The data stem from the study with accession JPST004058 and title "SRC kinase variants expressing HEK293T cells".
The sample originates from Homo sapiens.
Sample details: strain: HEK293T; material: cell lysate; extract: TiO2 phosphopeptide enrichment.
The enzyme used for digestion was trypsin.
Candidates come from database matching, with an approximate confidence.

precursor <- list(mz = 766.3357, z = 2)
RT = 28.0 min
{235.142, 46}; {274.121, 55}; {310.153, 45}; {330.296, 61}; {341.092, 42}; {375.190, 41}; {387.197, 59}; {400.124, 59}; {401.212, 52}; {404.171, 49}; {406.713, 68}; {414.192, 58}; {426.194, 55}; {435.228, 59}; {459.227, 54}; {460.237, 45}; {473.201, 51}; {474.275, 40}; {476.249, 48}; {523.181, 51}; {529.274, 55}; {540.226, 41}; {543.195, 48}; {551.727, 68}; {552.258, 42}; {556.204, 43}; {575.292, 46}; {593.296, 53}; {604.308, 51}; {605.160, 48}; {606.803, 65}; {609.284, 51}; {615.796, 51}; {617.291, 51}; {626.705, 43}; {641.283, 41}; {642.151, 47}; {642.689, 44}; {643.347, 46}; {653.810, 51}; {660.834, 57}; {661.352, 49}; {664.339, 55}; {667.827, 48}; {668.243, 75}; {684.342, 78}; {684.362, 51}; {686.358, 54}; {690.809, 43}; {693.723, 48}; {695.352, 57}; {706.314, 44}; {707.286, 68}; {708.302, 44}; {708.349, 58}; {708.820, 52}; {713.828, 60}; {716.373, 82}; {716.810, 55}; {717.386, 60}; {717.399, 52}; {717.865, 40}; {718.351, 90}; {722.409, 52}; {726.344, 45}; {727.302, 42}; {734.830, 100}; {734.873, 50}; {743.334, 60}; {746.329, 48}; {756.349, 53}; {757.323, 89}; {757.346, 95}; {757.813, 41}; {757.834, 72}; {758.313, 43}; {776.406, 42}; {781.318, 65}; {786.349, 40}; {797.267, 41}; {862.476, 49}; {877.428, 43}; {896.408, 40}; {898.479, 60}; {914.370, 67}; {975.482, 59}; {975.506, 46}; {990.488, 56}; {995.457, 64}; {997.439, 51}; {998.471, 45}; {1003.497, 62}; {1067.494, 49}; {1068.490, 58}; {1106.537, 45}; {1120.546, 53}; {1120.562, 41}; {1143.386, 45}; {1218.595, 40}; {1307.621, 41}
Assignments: 400.124 a3, 459.227 y4-NH3, 476.249 y4, 604.308 y5, 717.386 y6, 757.323 prec-H2O++, 757.813 prec-NH3++, 758.313 prec-NH3++ isotope, 797.267 b7-H2O, 877.428 y7, 990.488 y8
Best match: PYS[Phospho]GGLC[Carbamidomethyl]LQETAR
Certainty: 50%
Not ruled out: PY[Phospho]SGGLC[Carbamidomethyl]LQETAR (25%); none of these (25%)
Neutral mass: 1530.657 Da